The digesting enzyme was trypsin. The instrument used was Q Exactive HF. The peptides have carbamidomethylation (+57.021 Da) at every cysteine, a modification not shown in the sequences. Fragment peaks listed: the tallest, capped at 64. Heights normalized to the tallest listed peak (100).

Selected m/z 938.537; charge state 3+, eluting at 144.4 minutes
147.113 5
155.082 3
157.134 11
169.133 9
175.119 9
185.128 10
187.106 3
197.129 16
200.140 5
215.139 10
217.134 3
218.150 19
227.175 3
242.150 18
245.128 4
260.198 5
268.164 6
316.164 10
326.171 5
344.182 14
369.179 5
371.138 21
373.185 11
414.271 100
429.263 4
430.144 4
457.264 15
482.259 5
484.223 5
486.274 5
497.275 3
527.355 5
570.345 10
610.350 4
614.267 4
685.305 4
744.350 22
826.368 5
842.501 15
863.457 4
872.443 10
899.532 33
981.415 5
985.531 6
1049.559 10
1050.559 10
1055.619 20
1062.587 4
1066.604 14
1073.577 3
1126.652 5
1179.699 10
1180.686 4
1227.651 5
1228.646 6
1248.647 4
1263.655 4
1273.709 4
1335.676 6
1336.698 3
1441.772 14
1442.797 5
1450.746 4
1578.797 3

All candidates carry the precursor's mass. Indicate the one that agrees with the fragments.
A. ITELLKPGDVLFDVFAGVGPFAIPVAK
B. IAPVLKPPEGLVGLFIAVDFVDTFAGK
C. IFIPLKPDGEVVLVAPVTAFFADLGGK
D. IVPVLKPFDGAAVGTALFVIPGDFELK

ITELLKPGDVLFDVFAGVGPFAIPVAK, labeled A. Matched b and y ions by option: 16 for A, 2 for B, 1 for C and 3 for D.

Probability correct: 0.99
Assigned peaks:
y_1	147.113
int PG	155.082
int AI-CO	157.134
int AI	185.128
b_2-H2O	197.129
y_2-H2O	200.140
b_2	215.139
int PF-CO	217.134
y_2	218.150
int LL	227.175
int PF	245.128
int PVA	268.164
int PFA	316.164
b_3-H2O	326.171
b_3	344.182
int GPFA	373.185
y_4	414.271
b_4	457.264
int PGDVL	482.259
y_5	527.355
b_5	570.345
y_8	842.501
y_9	899.532
y_21-H2O^2+	1049.559
y_11	1055.619
b_10	1066.604
y_12	1126.652
b_11	1179.699
y_13	1273.709
b_13	1441.772